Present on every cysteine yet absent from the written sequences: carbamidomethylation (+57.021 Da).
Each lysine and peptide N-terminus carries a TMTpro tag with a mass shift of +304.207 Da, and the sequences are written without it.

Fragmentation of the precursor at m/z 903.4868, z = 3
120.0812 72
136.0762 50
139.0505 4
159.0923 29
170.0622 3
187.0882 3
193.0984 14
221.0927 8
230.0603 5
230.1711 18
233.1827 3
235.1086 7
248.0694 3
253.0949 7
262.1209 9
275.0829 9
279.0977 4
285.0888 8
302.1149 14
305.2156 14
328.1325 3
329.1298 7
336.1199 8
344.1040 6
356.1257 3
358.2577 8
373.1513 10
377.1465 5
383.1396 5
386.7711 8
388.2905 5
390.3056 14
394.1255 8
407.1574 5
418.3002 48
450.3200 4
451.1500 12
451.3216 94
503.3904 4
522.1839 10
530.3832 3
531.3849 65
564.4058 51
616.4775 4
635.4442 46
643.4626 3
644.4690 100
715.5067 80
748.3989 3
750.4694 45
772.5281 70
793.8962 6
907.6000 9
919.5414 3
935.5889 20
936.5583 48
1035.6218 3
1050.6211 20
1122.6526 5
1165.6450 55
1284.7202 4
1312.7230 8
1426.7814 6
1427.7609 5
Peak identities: 120.0812 immonium F, 136.0762 immonium Y, 159.0923 immonium W, 193.0984 internal GY-CO, 221.0927 internal GY, 230.0603 internal CS-H2O, 248.0694 internal CS, 262.1209 internal FN, 275.0829 internal NC, 279.0977 internal YD, 302.1149 internal WD, 305.2156 intact tag, 336.1199 internal GYD, 373.1513 internal WDA, 377.1465 internal DFN, 390.3056 a1+, 394.1255 internal YDD, 407.1574 internal AGYD, 418.3002 b1+, 451.1500 internal GYDD, 451.3216 y1+, 503.3904 a2+, 531.3849 b2+, 564.4058 y2+, 616.4775 a3+, 635.4442 y3+, 644.4690 b3+, 715.5067 b4+, 750.4694 y4+, 772.5281 b5+, 907.6000 a6+, 935.5889 b6+, 936.5583 y5+, 1035.6218 y6+, 1050.6211 b7+, 1122.6526 y7+, 1165.6450 b8+, 1284.7202 a9+, 1312.7230 b9+
Sequence: LLLAGYDDFNCSVWDALK
Estimated probability: 99%
Modifications: only the fixed ones | Calculated monoisotopic mass: 2707.4177 Da | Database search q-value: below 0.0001 | From protein: Guanine nucleotide-binding protein subunit beta-4 (Gnb4, P29387) | Taxon: Mus musculus | Residues the ladder does not order: N10-C11

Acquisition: The material is from Mus musculus. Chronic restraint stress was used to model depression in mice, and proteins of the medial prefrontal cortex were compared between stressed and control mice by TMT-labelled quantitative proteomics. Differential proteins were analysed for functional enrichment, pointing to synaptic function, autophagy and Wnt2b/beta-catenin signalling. The sample: material: medial prefrontal cortex. The protease here was trypsin. Which instrument? Orbitrap Fusion Lumos.